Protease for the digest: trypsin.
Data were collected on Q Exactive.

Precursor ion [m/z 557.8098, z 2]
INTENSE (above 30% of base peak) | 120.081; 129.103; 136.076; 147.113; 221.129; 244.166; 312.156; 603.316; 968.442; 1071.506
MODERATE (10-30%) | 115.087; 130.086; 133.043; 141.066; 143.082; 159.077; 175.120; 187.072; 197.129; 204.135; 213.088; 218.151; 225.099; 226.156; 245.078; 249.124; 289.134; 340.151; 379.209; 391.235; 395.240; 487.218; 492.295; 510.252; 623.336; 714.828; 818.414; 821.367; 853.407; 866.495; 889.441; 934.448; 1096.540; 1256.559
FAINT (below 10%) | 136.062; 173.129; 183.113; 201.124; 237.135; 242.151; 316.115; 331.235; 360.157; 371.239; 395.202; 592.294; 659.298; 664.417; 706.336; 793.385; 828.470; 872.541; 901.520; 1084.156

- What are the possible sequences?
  {"TFMAAHVIPK": "98%"}

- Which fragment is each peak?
  129.103 y1-H2O | 244.166 y2 | 147.113 y1 | 221.129 a2 | 120.081 imm. F | 130.086 y1-NH3 | 866.495 y8 | 249.124 b2 | 226.156 y2-H2O | 379.209 int(AAHV) | 664.417 y6 | 659.298 b6
Further peaks fit a co-eluting peptide: AAVTAC[Carbamidomethyl]KDSYPDFPK/3 at m/z 557.27, with 143.082 b2 | 242.151 b3 | 391.235 y3 | 603.316 y5 | 853.407 y7 | 968.442 y8 | 1096.540 y9 | 1256.559 y10